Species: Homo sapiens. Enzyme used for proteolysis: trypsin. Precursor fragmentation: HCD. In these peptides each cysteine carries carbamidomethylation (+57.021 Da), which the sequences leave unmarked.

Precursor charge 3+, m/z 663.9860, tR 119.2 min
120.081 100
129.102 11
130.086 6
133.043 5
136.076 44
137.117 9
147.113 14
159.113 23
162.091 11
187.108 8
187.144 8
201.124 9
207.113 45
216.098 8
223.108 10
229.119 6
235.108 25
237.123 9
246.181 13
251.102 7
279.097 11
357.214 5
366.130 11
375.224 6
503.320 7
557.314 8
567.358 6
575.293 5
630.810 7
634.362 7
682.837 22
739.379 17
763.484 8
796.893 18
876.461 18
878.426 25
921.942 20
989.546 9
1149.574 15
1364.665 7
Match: FSYDLSQCINQMKEVK
Certainty: 99%
PTMs: only the fixed ones; Formula: C86H136N22O28S2; Theoretical neutral mass: 1988.9336 Da; Matched intensity: 85%; Bond coverage: 13 of 15; Protein: Golgi membrane protein 1 (GOLM1, Q8NBJ4); Residues: 152-167; Precursor neutral mass: 1988.936 Da; Stretches of unproven order: S6-Q7, N10-Q11
What each peak is: 120.081: immonium F; 129.102: y1-18; 130.086: y1-17; 133.043: immonium C(cam); 136.076: immonium Y; 147.113: y1; 201.124: internal LS; 207.113: a2; 216.098: internal SQ; 223.108: internal SY-28; 229.119: internal DL; 235.108: b2; 246.181: y2; 251.102: internal SY; 279.097: internal YD; 357.214: y3-18; 366.130: internal SYD; 375.224: y3; 503.320: y4; 575.293: y9^2; 630.810: y10-17^2; 634.362: y5; 682.837: y11^2; 739.379: y12^2; 796.893: y13^2; 876.461: y7; 878.426: y14^2; 921.942: y15^2; 989.546: y8; 1149.574: y9; 1364.665: y11